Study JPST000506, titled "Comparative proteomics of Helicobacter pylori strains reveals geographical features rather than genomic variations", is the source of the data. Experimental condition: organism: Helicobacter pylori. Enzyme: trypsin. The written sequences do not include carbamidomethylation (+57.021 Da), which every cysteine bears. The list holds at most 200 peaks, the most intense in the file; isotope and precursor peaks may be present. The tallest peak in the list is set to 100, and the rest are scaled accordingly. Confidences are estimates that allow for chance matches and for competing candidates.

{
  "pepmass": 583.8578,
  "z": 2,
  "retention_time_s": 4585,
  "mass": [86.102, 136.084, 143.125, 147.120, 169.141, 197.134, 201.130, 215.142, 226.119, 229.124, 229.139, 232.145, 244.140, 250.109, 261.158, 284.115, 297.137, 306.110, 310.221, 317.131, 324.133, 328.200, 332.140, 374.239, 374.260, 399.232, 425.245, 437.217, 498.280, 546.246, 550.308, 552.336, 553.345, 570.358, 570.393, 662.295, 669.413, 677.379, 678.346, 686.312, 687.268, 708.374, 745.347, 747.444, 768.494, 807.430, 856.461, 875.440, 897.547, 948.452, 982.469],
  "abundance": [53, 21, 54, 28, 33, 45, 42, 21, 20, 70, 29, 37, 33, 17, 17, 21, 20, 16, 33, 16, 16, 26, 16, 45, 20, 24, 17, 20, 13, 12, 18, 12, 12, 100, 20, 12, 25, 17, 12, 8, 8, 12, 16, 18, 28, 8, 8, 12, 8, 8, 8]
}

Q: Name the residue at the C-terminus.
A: Lysine, symbol K.

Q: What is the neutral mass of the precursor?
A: It is 1165.701 Da, since (m/z − 1.00728) × 2 gives that value.

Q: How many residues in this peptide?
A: 11 residues in total.

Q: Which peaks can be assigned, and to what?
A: y(2) = 261.158 | y(3) = 374.239 | y(5) = 570.358 | y(6) = 669.413 | y(7) = 768.494 | y(8) = 897.547 | b(4) = 399.232 | b(5) = 498.280 | y(5)-17 = 553.345 | int(EVVP) = 425.245

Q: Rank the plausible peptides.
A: GLVEVVPVLNK (secure)

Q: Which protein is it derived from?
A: Purine-nucleoside phosphorylase (EC518_00225, A0A438Y1B3, Helicobacter pylori), residues 68 to 78; it is shared, with other genes numbering 35.

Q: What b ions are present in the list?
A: b4 and b5.

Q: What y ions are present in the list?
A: y2, y3, y5, y6, y7 and y8.